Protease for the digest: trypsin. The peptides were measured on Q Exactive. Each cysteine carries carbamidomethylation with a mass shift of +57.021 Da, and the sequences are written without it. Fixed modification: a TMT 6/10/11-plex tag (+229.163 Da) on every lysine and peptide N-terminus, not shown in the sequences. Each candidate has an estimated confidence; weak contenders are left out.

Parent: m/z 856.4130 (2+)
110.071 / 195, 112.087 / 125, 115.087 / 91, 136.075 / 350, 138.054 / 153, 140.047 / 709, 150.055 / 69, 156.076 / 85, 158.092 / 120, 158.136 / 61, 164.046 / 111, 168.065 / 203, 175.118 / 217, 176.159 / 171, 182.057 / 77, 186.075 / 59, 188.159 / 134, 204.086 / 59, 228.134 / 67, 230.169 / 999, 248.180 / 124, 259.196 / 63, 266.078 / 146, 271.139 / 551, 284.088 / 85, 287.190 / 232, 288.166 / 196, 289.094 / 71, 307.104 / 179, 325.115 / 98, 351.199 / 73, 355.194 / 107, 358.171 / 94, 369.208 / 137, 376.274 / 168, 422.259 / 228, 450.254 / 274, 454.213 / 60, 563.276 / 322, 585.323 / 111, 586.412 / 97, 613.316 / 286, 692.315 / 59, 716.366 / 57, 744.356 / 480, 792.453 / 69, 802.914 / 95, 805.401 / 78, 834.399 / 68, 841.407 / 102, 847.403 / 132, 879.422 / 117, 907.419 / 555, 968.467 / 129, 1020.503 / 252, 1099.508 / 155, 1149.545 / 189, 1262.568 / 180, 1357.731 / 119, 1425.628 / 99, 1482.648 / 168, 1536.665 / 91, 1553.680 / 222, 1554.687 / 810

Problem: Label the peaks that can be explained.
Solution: immonium R-17 112.087, immonium Y 136.075, y1-17 158.092, y1 175.118, cleaved tag 230.169, a1 259.196, y2-17 271.139, b1 287.190, y2 288.166, y3-17 358.171, a2 422.259, b2 450.254, y5 563.276, a3 585.323, b3 613.316, y6 692.315, a4 716.366, b4 744.356, y7 805.401, p-18^2 847.403, a5 879.422, b5 907.419, y8 968.467, b6 1020.503, y9 1099.508, b7 1149.545, y10 1262.568, y11 1425.628

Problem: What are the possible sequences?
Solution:
- GYYMYIETSSP[Oxidation]R [90%]

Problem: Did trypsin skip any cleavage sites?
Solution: None were missed.

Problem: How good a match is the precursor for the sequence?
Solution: The calculated value is m/z 856.4136, and the resulting error is -0.7 ppm.